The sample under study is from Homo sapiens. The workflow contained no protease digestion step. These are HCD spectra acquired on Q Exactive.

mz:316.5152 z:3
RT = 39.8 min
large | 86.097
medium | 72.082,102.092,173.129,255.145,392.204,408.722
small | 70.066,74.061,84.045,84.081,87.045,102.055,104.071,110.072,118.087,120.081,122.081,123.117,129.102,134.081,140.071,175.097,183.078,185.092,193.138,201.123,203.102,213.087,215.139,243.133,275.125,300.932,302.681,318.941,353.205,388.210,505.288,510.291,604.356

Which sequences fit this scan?
LETVIHHV (firm, 99%)

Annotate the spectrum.
imm. L/I: 86.097
imm. V: 72.082
y(2)+: 255.145
int TV-CO: 173.129
y(3)+: 392.204
y(7)-H2O++: 408.722
y(4)+: 505.288
imm. H: 110.072
a(2)+: 215.139
int HH: 275.125
imm. E: 102.055
y(5)+: 604.356
imm. E-H2O: 84.045
int IHH: 388.210
int TV: 201.123
b(2)+: 243.133
imm. T: 74.061
y(1)+: 118.087
y(6)++: 353.205
y(5)++: 302.681

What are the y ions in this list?
y1, y2, y3, y4, y5 and y6.

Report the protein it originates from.
Phospholipase ABHD3 (ABHD3, Q8WU67), residues 198 to 205.

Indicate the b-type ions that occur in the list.
b2.

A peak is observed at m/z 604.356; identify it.
m/z: 604.356 | Ion: y(5)+ | Description: the last 5 residues (VIHHV), charge 1+